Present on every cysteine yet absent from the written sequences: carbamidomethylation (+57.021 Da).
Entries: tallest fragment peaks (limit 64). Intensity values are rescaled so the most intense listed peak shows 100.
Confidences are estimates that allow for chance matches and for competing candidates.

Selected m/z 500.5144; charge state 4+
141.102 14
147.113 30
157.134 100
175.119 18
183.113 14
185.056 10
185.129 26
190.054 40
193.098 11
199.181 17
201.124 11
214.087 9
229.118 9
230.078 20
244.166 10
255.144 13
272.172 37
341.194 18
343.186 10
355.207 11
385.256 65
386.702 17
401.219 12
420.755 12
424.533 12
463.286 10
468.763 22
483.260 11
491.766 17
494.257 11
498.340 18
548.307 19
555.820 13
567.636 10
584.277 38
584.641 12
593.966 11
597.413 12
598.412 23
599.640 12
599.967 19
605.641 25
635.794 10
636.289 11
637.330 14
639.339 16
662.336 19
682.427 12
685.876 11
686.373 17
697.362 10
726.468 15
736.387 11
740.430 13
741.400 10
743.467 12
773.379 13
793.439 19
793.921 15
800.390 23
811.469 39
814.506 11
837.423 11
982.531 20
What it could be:
1) ALDNSQM[Oxidation]IKPSLHSLSNK | 90%
Elemental formula: C84H143N25O29S; Monoisotopic mass: 1998.0204 Da; Precursor error: +4.0 ppm; Bond coverage: 7 of 17; Source protein: RNA polymerase-associated protein RTF1 (RTF1, P53064); Stretches of unproven order: A1-L2, D3-Q6, M7-I8, P10-L12, S14-N17
Fragment assignments: 147.113 is y1, 157.134 is a2, 185.129 is b2, 343.186 is y6++, 483.260 is y9-NH3++, 491.766 is y9++, 548.307 is y5, 555.820 is y10++, 605.641 is y16+++, 685.876 is y12++, 686.373 is y12++ isotope, 741.400 is y13-NH3++, 982.531 is y9

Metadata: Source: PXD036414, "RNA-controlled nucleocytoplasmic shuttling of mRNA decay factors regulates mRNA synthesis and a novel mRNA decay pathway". The analysed material came from Saccharomyces cerevisiae. Experimental condition: treatment: anti-FLAG pull-down (bait Xrn1-FLAG); extract: SDS-PAGE in-gel tryptic digest. Digestion of the proteins employed trypsin. Acquisition details: instrument Q Exactive, fragmentation HCD.